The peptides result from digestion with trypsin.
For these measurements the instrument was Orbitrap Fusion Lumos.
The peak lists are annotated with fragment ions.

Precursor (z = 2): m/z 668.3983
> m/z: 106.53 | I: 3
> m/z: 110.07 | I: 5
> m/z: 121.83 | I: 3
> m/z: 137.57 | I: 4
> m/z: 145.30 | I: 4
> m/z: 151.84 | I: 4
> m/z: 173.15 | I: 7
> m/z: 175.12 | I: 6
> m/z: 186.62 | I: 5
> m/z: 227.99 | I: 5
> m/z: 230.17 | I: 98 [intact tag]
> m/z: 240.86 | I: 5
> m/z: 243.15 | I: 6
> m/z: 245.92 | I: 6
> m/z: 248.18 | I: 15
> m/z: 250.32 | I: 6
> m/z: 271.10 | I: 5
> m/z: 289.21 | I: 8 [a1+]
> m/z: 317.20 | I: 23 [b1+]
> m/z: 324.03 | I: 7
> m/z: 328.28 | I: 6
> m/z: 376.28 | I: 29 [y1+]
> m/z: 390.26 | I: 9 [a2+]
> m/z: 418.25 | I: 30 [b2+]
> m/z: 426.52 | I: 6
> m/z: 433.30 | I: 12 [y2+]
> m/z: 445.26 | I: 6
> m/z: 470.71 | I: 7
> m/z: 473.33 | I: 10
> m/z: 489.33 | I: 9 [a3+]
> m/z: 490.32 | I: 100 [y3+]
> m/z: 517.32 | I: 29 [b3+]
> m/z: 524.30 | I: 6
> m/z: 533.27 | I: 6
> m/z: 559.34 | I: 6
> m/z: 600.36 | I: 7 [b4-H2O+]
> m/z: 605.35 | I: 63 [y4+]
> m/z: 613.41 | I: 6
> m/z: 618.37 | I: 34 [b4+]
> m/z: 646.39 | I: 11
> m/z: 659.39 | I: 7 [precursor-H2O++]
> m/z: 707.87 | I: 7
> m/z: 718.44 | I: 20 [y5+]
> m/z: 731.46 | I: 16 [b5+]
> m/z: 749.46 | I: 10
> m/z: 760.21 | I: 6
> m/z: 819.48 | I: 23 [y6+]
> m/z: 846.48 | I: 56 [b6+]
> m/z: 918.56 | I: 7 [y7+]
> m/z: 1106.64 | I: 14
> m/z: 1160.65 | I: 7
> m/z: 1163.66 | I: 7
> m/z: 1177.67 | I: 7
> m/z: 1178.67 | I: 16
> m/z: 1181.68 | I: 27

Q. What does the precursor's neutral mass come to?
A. Neutral mass = 2 × (m/z − 1.00728) = 1334.782 Da.

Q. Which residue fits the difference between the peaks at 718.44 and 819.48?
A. The separation is 101.04, consistent with threonine (T) at residue mass 101.05.

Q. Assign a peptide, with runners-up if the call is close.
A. [TMT6plex]-STVTLDGGK[TMT6plex]
How sure: 99%

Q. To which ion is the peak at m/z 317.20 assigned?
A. For m/z 317.20, the assignment is b1+: the first residue (S), charge 1+.

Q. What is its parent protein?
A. Fatty acid binding protein 3 (FABP3, A0A8C0P6B4), residues 99 to 107.